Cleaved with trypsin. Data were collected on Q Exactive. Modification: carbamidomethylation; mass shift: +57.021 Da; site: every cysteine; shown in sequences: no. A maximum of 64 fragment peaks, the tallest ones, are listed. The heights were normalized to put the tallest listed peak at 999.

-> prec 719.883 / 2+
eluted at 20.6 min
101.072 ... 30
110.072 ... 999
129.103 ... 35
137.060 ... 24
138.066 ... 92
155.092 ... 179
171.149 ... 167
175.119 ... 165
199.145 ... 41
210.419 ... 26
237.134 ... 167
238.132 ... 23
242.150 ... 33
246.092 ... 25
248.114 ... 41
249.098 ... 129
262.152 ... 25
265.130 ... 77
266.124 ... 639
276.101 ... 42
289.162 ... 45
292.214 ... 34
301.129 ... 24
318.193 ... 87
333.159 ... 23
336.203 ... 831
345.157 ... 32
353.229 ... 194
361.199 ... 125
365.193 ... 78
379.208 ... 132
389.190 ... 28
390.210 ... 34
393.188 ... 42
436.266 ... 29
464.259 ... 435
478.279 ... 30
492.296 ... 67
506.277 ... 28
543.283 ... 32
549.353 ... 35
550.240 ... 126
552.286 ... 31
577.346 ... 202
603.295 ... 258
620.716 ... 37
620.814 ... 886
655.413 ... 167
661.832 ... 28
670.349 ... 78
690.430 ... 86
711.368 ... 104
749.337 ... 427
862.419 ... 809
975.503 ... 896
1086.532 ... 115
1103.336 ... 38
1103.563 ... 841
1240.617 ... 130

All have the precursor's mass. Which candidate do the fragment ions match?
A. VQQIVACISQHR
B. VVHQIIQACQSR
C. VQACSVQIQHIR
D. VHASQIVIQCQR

Candidate B.

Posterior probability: 99%
Annotation:
175.119,y1
262.152,y2
390.210,y3
550.240,y4
749.337,y6
862.419,y7
975.503,y8
1103.563,y9
552.286,y9++
1240.617,y10
620.814,y10++
670.349,y11++
199.145,b2
336.203,b3
464.259,b4
577.346,b5
690.430,b6
1086.532,y9-NH3
543.283,y9-H2O++
661.832,y11-NH3++
318.193,b3-H2O
436.266,b8-H2O++
171.149,a2
549.353,a5
711.368,prec-NH3++
237.134,int VH
238.132,int HQ-CO
242.150,int QI
266.124,int HQ
365.193,int VHQ
379.208,int HQI
478.279,int VHQI
492.296,int HQII
101.072,immonium Q
110.072,immonium H